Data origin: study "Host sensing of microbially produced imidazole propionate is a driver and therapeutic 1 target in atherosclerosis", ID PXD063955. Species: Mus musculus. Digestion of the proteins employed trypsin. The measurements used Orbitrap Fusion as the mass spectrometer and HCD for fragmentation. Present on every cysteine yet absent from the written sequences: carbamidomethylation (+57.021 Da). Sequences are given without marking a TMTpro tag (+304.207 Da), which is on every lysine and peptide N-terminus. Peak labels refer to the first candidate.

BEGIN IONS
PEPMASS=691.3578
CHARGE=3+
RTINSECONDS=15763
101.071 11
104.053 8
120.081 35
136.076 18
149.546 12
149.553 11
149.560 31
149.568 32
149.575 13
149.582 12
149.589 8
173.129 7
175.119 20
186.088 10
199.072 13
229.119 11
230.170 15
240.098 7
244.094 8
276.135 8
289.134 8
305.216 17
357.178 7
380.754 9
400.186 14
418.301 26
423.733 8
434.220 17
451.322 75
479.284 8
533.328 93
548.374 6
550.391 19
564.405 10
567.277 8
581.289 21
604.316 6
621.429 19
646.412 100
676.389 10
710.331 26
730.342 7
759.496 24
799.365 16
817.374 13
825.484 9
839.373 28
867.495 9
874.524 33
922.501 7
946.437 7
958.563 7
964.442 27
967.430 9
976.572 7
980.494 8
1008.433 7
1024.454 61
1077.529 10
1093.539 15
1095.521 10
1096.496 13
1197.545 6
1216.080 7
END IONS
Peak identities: {"y1": 451.322, "y2": 564.405, "y3": 621.429, "y5": 867.495, "b2": 567.277, "b3": 730.342, "b4": 817.374, "b5": 964.442, "b6": 1077.529, "b4-H2O": 799.365, "b5-H2O": 946.437, "int LQD": 357.178, "Q immonium": 101.071, "M immonium": 104.053, "F immonium": 120.081, "Y immonium": 136.076, "whole tag": 305.216}
Interpretation: DM(ox)YSFLQDMGLK - high
Molecular formula: C80[13C]14H148N16[15N]4O27S2
Theoretical neutral mass: 2071.0615 Da
Share of listed intensity explained: 26%
Backbone bonds with an ion: 9 of 11
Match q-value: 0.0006
Organism: Bos taurus
Order not fixed by the main ion series: D1-M2, D8-M9